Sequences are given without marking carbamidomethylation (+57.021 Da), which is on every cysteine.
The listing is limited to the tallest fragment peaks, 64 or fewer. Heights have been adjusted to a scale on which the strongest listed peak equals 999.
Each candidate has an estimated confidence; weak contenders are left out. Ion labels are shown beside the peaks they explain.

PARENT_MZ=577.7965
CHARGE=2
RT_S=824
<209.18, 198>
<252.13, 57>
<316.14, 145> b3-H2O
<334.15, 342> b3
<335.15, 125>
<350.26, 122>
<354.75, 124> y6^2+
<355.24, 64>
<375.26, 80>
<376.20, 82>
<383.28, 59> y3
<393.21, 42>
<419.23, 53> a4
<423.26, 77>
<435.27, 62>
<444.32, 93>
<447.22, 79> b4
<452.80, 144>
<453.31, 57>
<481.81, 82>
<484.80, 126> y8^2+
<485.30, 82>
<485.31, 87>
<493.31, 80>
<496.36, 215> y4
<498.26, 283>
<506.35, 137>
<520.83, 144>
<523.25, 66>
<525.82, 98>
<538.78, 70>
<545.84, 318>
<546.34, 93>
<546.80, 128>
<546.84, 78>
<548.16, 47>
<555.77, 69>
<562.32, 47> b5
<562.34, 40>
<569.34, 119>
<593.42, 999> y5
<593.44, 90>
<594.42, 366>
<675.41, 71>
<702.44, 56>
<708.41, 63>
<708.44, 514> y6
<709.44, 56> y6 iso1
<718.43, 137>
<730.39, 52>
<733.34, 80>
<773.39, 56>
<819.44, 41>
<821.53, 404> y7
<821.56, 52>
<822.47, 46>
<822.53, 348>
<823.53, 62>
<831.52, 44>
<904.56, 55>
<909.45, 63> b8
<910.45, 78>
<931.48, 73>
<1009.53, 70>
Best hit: DAM[Oxidation]IDPLHVK
Confidence: near certain
Modified residues: oxidation on M3
Elemental formula: C50H83N13O16S
Precursor mass error: -1.5 ppm
Matched intensity: 39%
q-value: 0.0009
Observed mass: 1153.578 Da
Order not fixed by the main ion series: D1-A2, V9-K10

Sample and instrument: Taxonomy: Saccharomyces cerevisiae. Experimental condition: strain: BY4741; material: isolated vacuoles; genotype: wild type; time: stationary phase. The protease here was trypsin. Fragments were measured at unit resolution, so match them within 0.5 m/z.